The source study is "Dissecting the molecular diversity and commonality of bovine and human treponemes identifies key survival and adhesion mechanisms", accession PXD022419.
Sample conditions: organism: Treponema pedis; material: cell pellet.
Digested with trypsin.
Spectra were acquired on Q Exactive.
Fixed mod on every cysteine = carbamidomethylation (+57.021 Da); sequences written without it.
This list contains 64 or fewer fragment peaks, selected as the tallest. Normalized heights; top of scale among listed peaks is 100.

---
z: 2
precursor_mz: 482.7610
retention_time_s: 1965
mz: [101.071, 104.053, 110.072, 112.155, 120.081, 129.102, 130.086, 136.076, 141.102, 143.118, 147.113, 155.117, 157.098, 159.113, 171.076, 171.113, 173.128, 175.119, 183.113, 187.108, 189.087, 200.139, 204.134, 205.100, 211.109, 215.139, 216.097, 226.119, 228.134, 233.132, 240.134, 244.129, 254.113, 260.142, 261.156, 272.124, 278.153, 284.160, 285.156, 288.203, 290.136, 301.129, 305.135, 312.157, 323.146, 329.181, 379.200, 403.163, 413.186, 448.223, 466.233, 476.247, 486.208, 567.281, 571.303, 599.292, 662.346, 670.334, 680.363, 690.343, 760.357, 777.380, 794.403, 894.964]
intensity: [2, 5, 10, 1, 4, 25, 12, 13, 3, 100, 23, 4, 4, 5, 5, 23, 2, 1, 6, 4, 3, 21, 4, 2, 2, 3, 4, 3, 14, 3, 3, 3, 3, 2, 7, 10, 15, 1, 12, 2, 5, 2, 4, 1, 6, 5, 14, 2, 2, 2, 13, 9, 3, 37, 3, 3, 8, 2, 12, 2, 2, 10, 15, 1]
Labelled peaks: imm M (104.053), y1-H2O (129.102), y1-NH3 (130.086), a2 (143.118), y1 (147.113), TS-H2O internal (171.076), b2 (171.113), TS internal (189.087), LN-CO internal (200.139), IT internal (215.139), LN internal (228.134), y2-H2O (260.142), TST-H2O internal (272.124), y2 (278.153), b3 (285.156), TST internal (290.136), NIT internal (329.181), y3 (379.200), y4-H2O (448.223), y4 (466.233), y5 (567.281), y6-H2O (662.346), b7-NH3 (670.334), y6 (680.363), y7-NH3 (777.380), y7 (794.403)
Leading candidate: GLNITSTMK, probability 99%
Modified residues: none
Calculated mass: 963.5059 Da
Bonds covered: 7 of 8
From protein: Peptidase, M24 (TPE_1651, S6A0D7)
Neutral mass: 963.507 Da